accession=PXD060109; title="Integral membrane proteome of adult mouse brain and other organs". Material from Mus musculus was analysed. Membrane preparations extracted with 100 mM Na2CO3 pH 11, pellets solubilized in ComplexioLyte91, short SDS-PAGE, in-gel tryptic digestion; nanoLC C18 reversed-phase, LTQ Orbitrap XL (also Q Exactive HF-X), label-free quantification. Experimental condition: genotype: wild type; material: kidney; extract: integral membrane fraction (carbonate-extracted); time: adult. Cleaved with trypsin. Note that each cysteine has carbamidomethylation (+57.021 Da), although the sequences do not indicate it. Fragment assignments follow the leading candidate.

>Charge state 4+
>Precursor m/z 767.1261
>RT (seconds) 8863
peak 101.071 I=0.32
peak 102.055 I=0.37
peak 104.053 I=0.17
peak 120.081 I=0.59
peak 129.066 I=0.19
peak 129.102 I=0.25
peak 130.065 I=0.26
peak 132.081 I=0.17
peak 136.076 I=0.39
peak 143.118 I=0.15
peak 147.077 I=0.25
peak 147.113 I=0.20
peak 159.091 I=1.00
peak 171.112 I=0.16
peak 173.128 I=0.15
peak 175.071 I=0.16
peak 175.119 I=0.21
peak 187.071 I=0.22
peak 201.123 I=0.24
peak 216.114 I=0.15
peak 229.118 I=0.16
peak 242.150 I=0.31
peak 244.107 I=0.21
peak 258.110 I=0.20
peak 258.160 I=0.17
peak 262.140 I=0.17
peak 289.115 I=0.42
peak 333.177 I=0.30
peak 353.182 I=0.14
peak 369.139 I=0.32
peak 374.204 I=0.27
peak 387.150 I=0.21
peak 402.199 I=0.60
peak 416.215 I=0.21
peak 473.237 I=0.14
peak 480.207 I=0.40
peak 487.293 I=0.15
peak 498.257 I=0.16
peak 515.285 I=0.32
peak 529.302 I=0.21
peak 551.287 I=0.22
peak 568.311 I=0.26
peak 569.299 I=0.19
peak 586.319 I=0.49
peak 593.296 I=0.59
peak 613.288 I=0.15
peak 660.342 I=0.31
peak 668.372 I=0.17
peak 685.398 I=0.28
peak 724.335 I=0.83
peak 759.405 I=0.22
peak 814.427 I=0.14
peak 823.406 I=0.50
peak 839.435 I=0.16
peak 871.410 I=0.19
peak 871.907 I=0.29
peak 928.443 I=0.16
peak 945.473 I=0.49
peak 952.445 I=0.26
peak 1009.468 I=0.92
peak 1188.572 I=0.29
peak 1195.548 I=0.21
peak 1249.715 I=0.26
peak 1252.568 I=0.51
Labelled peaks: y1 +K (147.113), y2 +D (262.140), y3 +A (333.177), y4 +M[+15.9949] (480.207), y5 +L (593.296), y6 +M (724.335), y7 +V (823.406), y8 +E (952.445), y9 +G (1009.468), y10 +W (1195.548), y11 +G (1252.568), b2 +SS (175.071), b3 +N (289.115), b4 +L (402.199), b5 +L (515.285), b6 +A (586.319), b8 +VE (814.427), y1-H2O (129.102), y4-CH4SO (416.215), y6-CH4SO (660.342), y7-CH4SO (759.405), y9-CH4SO (945.473), y11-CH4SO (1188.572), b5-NH3 (498.257), b6-H2O (568.311), b6-NH3 (569.299), a2 (147.077), a4 (374.204), int(AV-CO) (143.118), int(AV) (171.112), int(SL-CO) (173.128), int(GE) (187.071), int(SL) (201.123), int(GW-CO) (216.114), int(VE) (229.118), int(QL) (242.150), int(GW) (244.107), int(EQ) (258.110), int(EEQ-H2O) (369.139), int(EEQ) (387.150), immonium Q (101.071), immonium E (102.055), immonium M (104.053), immonium W (159.091)
Leading candidate: SSNLLAVETASLEEQLQGWGEVMLM[+15.9949]ADK, 99%
Modifications: oxidation on M25
Elemental formula: C131H213N33O47S2
Calculated mass: 3064.4733 Da
Bonds covered: 17 of 27
Organism: Mus musculus
Residues the ladder does not order: V7-E8, T9-Q17